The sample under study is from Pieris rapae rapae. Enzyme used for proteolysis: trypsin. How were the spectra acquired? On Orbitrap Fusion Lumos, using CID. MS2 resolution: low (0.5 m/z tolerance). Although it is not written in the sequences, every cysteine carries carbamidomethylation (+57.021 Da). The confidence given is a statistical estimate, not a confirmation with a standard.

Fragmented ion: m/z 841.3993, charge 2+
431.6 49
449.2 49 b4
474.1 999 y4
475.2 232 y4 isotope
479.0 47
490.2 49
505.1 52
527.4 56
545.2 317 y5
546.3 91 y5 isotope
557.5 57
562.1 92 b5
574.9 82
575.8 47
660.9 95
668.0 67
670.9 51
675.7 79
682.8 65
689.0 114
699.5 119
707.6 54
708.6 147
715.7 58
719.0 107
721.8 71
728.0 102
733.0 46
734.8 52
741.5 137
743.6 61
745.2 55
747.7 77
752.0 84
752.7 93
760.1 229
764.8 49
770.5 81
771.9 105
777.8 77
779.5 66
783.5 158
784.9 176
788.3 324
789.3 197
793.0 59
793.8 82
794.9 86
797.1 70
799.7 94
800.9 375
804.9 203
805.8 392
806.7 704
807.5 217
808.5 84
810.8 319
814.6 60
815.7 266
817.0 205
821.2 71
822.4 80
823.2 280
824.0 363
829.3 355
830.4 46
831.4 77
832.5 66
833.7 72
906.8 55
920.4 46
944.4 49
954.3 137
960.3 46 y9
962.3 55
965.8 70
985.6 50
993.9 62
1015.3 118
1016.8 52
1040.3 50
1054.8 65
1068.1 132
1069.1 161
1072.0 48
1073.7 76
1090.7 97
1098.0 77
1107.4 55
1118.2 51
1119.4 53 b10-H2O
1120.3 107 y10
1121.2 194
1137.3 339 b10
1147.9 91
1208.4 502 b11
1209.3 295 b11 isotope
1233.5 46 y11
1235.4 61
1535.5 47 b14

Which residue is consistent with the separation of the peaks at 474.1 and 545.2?
Spacing 71.1 -> alanine (A), residue mass 71.0.

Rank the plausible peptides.
#1 SDFVICCAALAPETK - 98%

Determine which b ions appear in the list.
b4, b5, b10, b11 and b14.

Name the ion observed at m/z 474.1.
The peak at m/z 474.1 is y4: the last 4 residues (PETK), charge 1+.